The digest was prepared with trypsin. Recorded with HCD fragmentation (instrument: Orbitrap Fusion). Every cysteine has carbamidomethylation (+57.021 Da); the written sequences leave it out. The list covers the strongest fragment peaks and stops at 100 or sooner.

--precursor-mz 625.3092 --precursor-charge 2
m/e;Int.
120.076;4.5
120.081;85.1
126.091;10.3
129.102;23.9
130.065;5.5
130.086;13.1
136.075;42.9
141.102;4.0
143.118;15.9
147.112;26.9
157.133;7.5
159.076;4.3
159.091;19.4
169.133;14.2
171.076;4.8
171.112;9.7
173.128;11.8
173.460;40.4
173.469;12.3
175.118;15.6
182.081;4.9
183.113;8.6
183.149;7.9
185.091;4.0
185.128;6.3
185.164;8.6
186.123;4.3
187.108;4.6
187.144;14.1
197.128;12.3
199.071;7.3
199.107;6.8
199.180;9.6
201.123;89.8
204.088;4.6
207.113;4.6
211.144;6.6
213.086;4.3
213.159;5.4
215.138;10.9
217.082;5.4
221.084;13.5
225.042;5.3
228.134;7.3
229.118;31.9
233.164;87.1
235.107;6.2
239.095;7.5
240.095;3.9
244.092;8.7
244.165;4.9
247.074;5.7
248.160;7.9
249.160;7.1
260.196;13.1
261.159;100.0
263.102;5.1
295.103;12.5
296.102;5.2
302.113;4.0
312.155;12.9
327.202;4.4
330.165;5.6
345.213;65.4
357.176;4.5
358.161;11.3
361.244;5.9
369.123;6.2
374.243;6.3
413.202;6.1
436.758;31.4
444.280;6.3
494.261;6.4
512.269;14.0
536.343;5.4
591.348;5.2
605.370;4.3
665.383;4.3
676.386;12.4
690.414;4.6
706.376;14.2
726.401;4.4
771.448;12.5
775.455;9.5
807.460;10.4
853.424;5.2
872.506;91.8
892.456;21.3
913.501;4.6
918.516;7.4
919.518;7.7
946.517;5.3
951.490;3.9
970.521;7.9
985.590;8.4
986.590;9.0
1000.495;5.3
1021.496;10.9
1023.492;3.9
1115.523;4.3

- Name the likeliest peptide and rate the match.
  1. DLEWDFVPTK [secure, 99%]

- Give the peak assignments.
  120.081  imm F
129.102  y_1-H2O
130.086  y_1-NH3
147.112  y_1
159.091  imm W
201.123  a_2
229.118  b_2
248.160  y_2
327.202  y_3-H2O
330.165  a_3
345.213  y_3
358.161  b_3
444.280  y_4
591.348  y_5
706.376  y_6
892.456  y_7
1021.496  y_8